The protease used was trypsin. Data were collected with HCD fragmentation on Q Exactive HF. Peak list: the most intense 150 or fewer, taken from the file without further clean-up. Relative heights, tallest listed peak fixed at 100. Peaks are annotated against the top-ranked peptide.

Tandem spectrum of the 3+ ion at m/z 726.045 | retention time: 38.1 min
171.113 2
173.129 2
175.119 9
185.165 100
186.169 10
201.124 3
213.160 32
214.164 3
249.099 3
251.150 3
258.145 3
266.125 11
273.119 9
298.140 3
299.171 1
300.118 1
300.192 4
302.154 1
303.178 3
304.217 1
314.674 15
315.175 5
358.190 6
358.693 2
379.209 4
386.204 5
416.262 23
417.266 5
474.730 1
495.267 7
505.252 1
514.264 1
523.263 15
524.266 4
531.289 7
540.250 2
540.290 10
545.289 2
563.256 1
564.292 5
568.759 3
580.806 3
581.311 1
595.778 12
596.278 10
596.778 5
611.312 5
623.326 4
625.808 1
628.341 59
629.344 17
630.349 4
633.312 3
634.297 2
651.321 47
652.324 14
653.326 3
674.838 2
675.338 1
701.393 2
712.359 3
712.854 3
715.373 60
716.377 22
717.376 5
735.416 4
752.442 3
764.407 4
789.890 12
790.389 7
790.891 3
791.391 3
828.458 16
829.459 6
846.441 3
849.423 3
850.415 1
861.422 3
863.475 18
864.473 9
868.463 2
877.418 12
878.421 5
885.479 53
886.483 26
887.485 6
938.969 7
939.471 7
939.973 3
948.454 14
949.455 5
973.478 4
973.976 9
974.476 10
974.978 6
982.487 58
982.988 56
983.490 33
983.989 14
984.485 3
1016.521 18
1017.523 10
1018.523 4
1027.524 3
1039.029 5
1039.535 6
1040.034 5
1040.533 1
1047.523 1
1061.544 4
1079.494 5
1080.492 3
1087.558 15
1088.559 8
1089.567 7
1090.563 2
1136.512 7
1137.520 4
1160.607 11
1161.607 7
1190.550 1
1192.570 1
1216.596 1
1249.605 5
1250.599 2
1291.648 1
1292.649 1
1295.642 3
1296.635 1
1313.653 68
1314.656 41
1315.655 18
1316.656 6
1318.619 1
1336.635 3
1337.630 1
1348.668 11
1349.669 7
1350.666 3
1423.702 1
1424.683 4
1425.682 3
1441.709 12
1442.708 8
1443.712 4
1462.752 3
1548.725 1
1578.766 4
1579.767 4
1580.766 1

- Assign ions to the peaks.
  y1 at 175.119, y2 at 303.178, y3 at 416.262, y4 at 531.289, y5 at 628.341, y5(2+) at 314.674, y6 at 715.373, y6(2+) at 358.190, y7 at 828.458, y8 at 885.479, y9 at 1016.521, y10 at 1087.558, y11 at 1216.596, y12 at 1313.653, y13 at 1441.709, y14 at 1578.766, y14(2+) at 789.890, y17(2+) at 938.969, y18(2+) at 982.487, y19(2+) at 1039.029, b2 at 213.160, b3 at 300.192, b7 at 735.416, b8 at 863.475, b10(2+) at 545.289, b11 at 1160.607, b11(2+) at 580.806, b12 at 1291.648, b13 at 1348.668, b13(2+) at 674.838, y4-NH3 at 514.264, y5-NH3 at 611.312, y12-H2O at 1295.642, y13-H2O at 1423.702, y13-NH3 at 1424.683, y13-H2O(2+) at 712.359, y18-H2O(2+) at 973.478, y18-NH3(2+) at 973.976, a2 at 185.165, prec(2+) at 1088.559, int(GL) at 171.113, int(IS-CO) at 173.129, int(IS) at 201.124, int(IH) at 251.150, int(ISG) at 258.145, int(HQ) at 266.125, int(SGQ) at 273.119, int(PEA) at 298.140, int(GQI) at 299.171, int(SPD) at 300.118, int(MGL) at 302.154, int(QIH) at 379.209, int(ISGQ) at 386.204, a2+i at 186.169, b2+i at 214.164, y5(2+)+i at 315.175, y6(2+)+i at 358.693, y3+i at 417.266, b11(2+)+i at 581.311, y5+i at 629.344, y5+2i at 630.349, b13(2+)+i at 675.338, y13-H2O(2+)+i at 712.854, y6+i at 716.377, y6+2i at 717.376, y14(2+)+i at 790.389, y14(2+)+2i at 790.891, y14(2+)+3i at 791.391, y7+i at 829.459, b8+i at 864.473, y8+i at 886.483, y8+2i at 887.485, y17(2+)+i at 939.471, y17(2+)+2i at 939.973, y18-NH3(2+)+i at 974.476, y18-NH3(2+)+2i at 974.978, y18(2+)+i at 982.988, y18(2+)+2i at 983.490, y18(2+)+3i at 983.989, y9+i at 1017.523, y9+2i at 1018.523, y19(2+)+i at 1039.535, y19(2+)+2i at 1040.034, y19(2+)+3i at 1040.533, b11+i at 1161.607, b12+i at 1292.649, y12-H2O+i at 1296.635, y12+i at 1314.656, y12+2i at 1315.655, y12+3i at 1316.656, b13+i at 1349.669, b13+2i at 1350.666, y13-NH3+i at 1425.682, y13+i at 1442.708, y13+2i at 1443.712, y14+i at 1579.767, y14+2i at 1580.766

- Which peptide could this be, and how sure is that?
  #1 VISGQIHQPEAMGLSPDLQR - 99%

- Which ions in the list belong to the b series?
  b2, b3, b7, b8, b10, b11, b12 and b13.

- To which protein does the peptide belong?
  Ferredoxin (petF, P74159), residues 55 to 74.

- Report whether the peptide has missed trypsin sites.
  No site was missed.